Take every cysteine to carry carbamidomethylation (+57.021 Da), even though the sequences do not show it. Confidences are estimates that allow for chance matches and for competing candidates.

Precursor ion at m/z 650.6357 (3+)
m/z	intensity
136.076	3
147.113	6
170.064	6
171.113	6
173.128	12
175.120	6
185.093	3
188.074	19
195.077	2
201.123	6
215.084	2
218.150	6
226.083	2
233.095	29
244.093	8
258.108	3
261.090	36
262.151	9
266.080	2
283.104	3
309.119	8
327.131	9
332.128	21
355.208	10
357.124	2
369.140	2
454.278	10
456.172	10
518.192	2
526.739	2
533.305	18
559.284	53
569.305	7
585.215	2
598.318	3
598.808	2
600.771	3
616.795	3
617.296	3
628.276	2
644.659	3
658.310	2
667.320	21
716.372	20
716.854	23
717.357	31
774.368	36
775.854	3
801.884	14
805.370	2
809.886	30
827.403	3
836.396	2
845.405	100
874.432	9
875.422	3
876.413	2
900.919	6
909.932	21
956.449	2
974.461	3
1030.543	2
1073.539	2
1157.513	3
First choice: MEAADVTDSRPEDVATSR
Confidence: near certain, 99%
PTMs: none
Molecular formula: C77H128N24O33S
Precursor error: +2.9 ppm
Intensity explained: 71%
Backbone bonds with an ion: 12 of 17
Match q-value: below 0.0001
From protein: Tudor domain-containing protein (NEMVEDRAFT_v1g214512, A7SMF2)
Protein positions: 478-495
Precursor neutral mass: 1948.885 Da
Fragment matches: 171.113 = int. VA | 173.128 = int. VT-CO | 175.120 = y1+ | 201.123 = int. VT | 233.095 = a2+ | 258.108 = int. AAD | 261.090 = b2+ | 262.151 = y2+ | 332.128 = b3+ | 518.192 = b5+ | 533.305 = y5+ | 559.284 = y10++ | 616.795 = y11++ | 617.296 = y11++ 13C | 658.310 = y12-H2O++ | 667.320 = y12++ | 716.854 = y13++ | 717.357 = y13++ 13C | 774.368 = y14++ | 809.886 = y15++ | 836.396 = y16-H2O++ | 845.405 = y16++ | 874.432 = y8+ | 900.919 = y17-H2O++ | 909.932 = y17++

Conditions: The sample was sourced from Nematostella vectensis. Digestion enzyme: trypsin. The measurements used Q Exactive as the mass spectrometer and HCD for fragmentation.